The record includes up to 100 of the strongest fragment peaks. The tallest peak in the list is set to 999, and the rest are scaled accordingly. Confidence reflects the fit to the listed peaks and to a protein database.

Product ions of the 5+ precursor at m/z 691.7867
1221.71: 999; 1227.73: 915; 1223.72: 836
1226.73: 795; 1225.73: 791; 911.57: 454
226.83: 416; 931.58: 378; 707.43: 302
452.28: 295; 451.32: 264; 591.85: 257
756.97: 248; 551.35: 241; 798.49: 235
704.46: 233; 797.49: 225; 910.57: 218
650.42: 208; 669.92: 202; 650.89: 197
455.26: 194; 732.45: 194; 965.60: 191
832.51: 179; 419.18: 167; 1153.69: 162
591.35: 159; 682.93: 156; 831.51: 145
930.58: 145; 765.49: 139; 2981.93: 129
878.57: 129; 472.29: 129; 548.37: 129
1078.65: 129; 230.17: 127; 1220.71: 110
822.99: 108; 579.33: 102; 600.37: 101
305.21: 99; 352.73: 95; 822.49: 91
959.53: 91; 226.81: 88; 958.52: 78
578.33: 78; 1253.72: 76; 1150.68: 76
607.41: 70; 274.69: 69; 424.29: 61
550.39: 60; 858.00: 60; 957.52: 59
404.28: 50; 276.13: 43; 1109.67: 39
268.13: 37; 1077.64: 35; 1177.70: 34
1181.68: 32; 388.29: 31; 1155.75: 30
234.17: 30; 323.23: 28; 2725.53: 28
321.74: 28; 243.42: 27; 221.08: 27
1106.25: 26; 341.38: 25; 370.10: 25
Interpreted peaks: 451.32: y1 +K(tmtpro) | 550.39: y2 +V | 607.41: y3 +G | 704.46: y4 +P | 352.73: y4++ | 600.37: b5++ | 650.89: b6++ +T | 707.43: b7++ +L | 756.97: b8++ +V | 822.49: b9++ +M | 858.00: b10++ +A | 591.85: b5-NH3++ | 305.21: intact tag | 822.99: b9++ isotope
Proposed peptide: (tmtpro)-K(tmtpro)IAYDTLVMALGSTSNDFNTPGVK(tmtpro) (prob. 90%)
Modifications: a TMTpro tag on the N-terminus, a TMTpro tag on K1 and a TMTpro tag on K24
Calculated monoisotopic mass: 3453.8999 Da
Precursor mass error: -0.8 ppm
Share of listed intensity explained: 16%
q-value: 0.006
Residues whose order the peaks leave open: K1-D5, L11-T20
Probable co-eluting peptide: (tmtpro)-FVVFLPTVR [z=2] - 472.29: y4 | 551.35: b2 | 650.42: b3 | 797.49: b4 | 831.51: y7 | 910.57: b5

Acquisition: The protease here was trypsin. MS used: Orbitrap Fusion Lumos.